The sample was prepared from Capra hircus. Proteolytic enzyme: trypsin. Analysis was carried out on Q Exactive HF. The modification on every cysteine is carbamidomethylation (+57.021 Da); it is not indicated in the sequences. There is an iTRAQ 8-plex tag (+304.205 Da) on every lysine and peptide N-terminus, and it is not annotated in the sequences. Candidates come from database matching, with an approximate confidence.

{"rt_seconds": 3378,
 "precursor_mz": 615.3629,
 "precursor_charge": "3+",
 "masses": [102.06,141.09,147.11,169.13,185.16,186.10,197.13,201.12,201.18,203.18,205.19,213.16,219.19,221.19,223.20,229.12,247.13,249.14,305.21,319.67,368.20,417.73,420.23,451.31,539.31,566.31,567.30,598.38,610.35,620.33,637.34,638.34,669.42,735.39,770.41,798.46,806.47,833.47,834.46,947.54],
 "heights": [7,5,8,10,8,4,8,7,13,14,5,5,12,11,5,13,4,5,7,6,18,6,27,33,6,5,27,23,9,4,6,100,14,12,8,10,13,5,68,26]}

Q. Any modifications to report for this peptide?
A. No modification to report.

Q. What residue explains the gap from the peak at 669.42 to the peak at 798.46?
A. The spacing of 129.04 matches glutamate (E), whose residue mass is 129.04.

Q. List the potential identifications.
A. DFAPVIVEAFK
Chance of being right: 99%
Could also be: none in contention

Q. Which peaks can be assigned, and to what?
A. 102.06 Imm-E | 169.13 internal PV-CO | 185.16 internal VI-CO | 197.13 internal PV | 201.12 internal VE-CO | 213.16 internal VI | 229.12 internal VE | 305.21 cleaved tag | 420.23 b1 | 451.31 y1 | 539.31 a2 | 567.30 b2 | 598.38 y2 | 610.35 a3 | 620.33 b3-H2O | 638.34 b3 | 669.42 y3 | 735.39 b4 | 798.46 y4 | 806.47 a5 | 834.46 b5 | 947.54 b6